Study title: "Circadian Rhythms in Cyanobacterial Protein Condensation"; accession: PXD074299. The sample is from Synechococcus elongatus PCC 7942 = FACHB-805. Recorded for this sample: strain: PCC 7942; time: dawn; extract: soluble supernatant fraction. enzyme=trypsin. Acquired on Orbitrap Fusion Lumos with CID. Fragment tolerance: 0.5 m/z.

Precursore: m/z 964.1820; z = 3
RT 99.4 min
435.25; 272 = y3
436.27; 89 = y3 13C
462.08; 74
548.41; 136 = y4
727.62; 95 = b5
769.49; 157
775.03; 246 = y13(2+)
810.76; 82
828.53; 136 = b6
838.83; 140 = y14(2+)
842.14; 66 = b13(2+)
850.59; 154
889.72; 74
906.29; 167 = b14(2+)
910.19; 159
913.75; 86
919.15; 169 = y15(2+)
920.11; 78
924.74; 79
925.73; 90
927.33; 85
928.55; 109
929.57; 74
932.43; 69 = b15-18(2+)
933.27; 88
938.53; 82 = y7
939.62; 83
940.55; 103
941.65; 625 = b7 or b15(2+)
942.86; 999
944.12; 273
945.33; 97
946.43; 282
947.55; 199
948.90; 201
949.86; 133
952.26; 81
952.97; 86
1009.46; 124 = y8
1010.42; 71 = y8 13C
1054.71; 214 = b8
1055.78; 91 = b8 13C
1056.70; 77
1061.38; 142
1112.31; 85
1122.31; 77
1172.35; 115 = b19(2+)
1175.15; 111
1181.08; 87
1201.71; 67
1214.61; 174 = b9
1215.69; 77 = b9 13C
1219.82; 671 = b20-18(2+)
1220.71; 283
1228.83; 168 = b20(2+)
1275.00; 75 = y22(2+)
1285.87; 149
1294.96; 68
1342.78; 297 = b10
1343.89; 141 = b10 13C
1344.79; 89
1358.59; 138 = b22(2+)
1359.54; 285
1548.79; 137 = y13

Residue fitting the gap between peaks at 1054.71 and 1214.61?
Here the gap is 159.90, a match for cysteine (C) with carbamidomethylation with its residue mass of 160.03.

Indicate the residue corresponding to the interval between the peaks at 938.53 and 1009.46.
The residue matching the gap of 70.93 is alanine (A), residue mass 71.04.

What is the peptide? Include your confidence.
(+229.16)-LGTLLTIIC(+57.02)QPDQQAAC(+57.02)ETILFR (secure, 99%)